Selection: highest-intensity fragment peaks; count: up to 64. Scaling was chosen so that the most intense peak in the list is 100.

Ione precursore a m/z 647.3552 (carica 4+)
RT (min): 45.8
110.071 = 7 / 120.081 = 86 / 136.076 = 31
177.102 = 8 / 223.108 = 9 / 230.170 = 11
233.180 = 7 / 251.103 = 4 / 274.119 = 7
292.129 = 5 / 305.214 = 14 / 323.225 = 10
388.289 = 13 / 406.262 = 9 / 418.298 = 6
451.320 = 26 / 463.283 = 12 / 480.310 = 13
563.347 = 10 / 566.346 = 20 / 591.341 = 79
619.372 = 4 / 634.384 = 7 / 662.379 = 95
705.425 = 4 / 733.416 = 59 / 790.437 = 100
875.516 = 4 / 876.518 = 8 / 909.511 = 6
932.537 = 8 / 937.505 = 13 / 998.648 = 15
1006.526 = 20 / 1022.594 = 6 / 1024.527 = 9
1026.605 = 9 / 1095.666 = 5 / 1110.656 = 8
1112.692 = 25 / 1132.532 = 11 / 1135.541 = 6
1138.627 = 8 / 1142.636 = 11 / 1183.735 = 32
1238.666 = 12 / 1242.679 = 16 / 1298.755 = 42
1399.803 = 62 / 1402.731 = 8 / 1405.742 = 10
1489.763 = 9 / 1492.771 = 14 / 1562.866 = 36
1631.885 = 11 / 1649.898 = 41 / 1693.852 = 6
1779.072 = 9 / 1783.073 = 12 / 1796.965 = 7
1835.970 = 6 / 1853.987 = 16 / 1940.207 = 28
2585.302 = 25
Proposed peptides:
* (tmtpro)-TGQAAGFSYTDANK(tmtpro)N(deam)K(tmtpro)	confident, 99%
Formula: C95[13C]21H183N23[15N]6O36
Theoretical neutral mass: 2585.3907 Da
Precursor error: +0.4 ppm
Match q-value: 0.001
Stretches of unproven order: none
Identified fragments: 120.081 immonium F; 136.076 immonium Y; 223.108 int(SY-28); 251.103 int(SY); 274.119 int(GFS-18); 292.129 int(GFS); 305.214 cleaved tag; 406.262 b1; 451.320 y1; 463.283 b2; 563.347 a3; 566.346 y2; 591.341 b3; 634.384 a4; 662.379 b4; 705.425 a5; 733.416 b5; 790.437 b6; 909.511 a7; 937.505 b7; 998.648 y3; 1006.526 b8-18; 1095.666 y4-17; 1112.692 y4; 1183.735 y5; 1298.755 y6; 1399.803 y7; 1562.866 y8; 1631.885 y9-18; 1649.898 y9; 1796.965 y10; 1835.970 y11-18; 1853.987 y11

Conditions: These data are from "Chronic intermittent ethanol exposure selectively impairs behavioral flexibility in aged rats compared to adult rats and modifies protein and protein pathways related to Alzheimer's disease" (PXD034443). The sample is from Rattus norvegicus. Recorded for this sample: material: hippocampus; time: aged (70 weeks old at start); tmt mix: ethanol gavage and water gavage rats; fraction: 17. Digest: trypsin. Instrument = Q Exactive HF.